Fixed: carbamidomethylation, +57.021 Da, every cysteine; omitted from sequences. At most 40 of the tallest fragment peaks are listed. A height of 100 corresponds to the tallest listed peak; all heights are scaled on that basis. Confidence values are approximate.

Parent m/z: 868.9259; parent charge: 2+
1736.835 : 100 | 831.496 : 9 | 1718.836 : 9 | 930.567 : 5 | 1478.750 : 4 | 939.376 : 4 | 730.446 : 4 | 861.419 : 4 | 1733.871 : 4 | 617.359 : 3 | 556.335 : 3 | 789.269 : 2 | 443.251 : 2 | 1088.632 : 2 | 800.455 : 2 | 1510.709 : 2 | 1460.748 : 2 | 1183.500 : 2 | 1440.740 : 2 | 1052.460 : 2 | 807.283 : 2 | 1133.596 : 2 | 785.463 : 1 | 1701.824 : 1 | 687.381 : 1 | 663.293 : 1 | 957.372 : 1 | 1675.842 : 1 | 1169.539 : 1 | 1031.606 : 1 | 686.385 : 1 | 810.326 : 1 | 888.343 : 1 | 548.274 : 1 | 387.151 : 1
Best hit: EEQM(ox)DGTVTLK(hib)DLR (0.90)
Modified residues: oxidation on M4 and hydroxyisobutyrylation on K11; Formula: C71H121N19O29S; Monoisotopic mass: 1735.8298 Da; Intensity explained: 73%; Bond coverage: 8 of 13; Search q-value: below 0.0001; Protein: DNA damage-binding protein 1 (Ddb1, Q3U1J4); Position in protein: 288-301; Protein's organism: Mus musculus
Explained peaks: 387.151 is b3+ | 617.359 is y4+ | 730.446 is y5+ | 789.269 is b7-H2O+ | 807.283 is b7+ | 831.496 is y6+ | 888.343 is b8-H2O+ | 930.567 is y7+ | 1031.606 is y8+ | 1088.632 is y9+ | 1460.748 is y12-H2O+ | 1478.750 is y12+ | 1736.835 is p+

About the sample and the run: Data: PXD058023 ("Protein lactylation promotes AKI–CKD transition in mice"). The sample originates from Mus musculus. The sample: material: kidney. For digestion, trypsin was used. Instrument | timsTOF Pro. Peaks come from MaxQuant's processed lists, in which most multiply charged fragments are given as 1+.